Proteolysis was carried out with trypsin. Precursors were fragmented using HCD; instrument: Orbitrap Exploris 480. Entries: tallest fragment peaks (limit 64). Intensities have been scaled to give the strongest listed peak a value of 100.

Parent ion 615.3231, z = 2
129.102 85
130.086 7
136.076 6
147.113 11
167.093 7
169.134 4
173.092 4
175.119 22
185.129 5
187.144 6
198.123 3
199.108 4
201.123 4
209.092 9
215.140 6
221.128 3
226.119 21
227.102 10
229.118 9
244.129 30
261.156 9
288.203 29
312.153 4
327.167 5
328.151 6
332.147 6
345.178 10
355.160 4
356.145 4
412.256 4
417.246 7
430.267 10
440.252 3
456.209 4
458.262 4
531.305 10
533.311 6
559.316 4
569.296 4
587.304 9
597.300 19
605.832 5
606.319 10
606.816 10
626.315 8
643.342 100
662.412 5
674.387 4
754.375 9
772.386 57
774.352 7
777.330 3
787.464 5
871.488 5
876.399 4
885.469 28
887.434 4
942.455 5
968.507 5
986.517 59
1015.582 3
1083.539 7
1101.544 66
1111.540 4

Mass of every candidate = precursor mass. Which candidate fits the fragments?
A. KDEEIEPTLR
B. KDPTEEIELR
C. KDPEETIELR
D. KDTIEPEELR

D (KDTIEPEELR). In terms of matched b and y ions, the counts are 6 for A, 7 for B, 7 for C and 12 for D.

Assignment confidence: 99%
Fragment ions:
| m/z | ion |
|---|---|
| 175.119 | y_1 |
| 187.144 | internal-TI-CO |
| 215.140 | internal-TI |
| 226.119 | b_2-H2O |
| 227.102 | b_2-NH3 |
| 244.129 | b_2 |
| 288.203 | y_2 |
| 327.167 | b_3-H2O |
| 328.151 | b_3-NH3 |
| 345.178 | b_3 |
| 356.145 | internal-EPE |
| 417.246 | y_3 |
| 430.267 | a_4 |
| 440.252 | b_4-H2O |
| 458.262 | b_4 |
| 569.296 | b_5-H2O |
| 587.304 | b_5 |
| 606.319 | precursor-H2O^2 |
| 606.816 | precursor-NH3^2 |
| 626.315 | y_5-NH3 |
| 643.342 | y_5 |
| 754.375 | y_6-H2O |
| 772.386 | y_6 |
| 885.469 | y_7 |
| 968.507 | y_8-H2O |
| 986.517 | y_8 |
| 1083.539 | y_9-H2O |
| 1101.544 | y_9 |
Likely also present: KSEVITNVVNK [z=2] - y_1 147.113, y_2 261.156, y_6 674.387, y_7 787.464, b_8 871.488, y_9 1015.582